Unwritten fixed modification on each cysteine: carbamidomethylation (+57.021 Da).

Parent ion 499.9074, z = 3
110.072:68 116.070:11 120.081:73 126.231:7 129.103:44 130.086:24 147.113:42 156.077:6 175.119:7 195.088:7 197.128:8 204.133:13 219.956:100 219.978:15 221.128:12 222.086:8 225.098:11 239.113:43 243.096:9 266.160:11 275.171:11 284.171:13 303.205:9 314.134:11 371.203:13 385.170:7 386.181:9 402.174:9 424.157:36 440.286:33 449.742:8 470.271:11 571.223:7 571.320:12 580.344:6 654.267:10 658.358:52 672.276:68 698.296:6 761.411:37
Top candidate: TFHNGDPASTVSHK, near certain, 98%
Modifications: none
Molecular formula: C64H96N20O22
Backbone bonds with an ion: 9 of 13
Organism: Drosophila melanogaster
Neutral mass: 1496.700 Da
Residues whose order the peaks leave open: T1-H3, N4-D6
Annotated peaks: H immonium = 110.072 | F immonium = 120.081 | y1-H2O = 129.103 | y1-NH3 = 130.086 | y1 = 147.113 | a2 = 221.128 | internal SH = 225.098 | y2-H2O = 266.160 | y2 = 284.171 | y3 = 371.203 | b7++ = 385.170 | b3 = 386.181 | internal HNGD = 424.157 | y4 = 470.271 | y5 = 571.320 | b6-H2O = 654.267 | y6 = 658.358 | b6 = 672.276

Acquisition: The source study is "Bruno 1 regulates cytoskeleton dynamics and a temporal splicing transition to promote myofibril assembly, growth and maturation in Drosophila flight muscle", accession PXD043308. The sample comes from Drosophila melanogaster. Sample details: material: flight muscle. Protease used: trypsin. MS instrument: Q Exactive HF | fragmentation: HCD.